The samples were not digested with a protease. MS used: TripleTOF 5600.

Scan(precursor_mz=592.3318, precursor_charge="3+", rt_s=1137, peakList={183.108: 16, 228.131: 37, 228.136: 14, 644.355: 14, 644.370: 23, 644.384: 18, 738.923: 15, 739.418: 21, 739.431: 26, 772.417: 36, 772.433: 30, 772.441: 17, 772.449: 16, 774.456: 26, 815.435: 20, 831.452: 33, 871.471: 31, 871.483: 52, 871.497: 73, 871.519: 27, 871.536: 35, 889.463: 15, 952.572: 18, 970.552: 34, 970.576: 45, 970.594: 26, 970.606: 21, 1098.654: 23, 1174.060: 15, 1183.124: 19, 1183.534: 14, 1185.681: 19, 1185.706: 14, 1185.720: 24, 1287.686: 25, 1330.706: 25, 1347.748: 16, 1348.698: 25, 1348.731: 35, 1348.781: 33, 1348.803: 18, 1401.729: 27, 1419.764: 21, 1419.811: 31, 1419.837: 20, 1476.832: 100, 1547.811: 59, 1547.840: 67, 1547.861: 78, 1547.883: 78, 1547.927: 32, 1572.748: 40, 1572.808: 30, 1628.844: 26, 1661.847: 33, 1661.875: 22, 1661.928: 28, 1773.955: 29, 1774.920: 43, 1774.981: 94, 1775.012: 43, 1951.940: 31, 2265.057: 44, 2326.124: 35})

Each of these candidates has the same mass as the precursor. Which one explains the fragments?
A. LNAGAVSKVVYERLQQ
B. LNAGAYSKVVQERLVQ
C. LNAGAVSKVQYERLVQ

Answer: B, LNAGAYSKVVQERLVQ.

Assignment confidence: 0.98
Annotation: [(644.370, "y5"), (772.433, "y6"), (871.497, "y7"), (970.576, "y8"), (1098.654, "y9"), (1185.706, "y10"), (1348.781, "y11"), (1419.811, "y12"), (1476.832, "y13"), (738.923, "y13^2+"), (1547.861, "y14"), (774.456, "y14^2+"), (1661.875, "y15"), (831.452, "y15^2+"), (228.136, "b2"), (952.572, "y8-H2O"), (1330.706, "y11-H2O"), (1774.981, "parent"), (739.418, "y13^2+ isotope"), (739.431, "y13^2+ isotope")]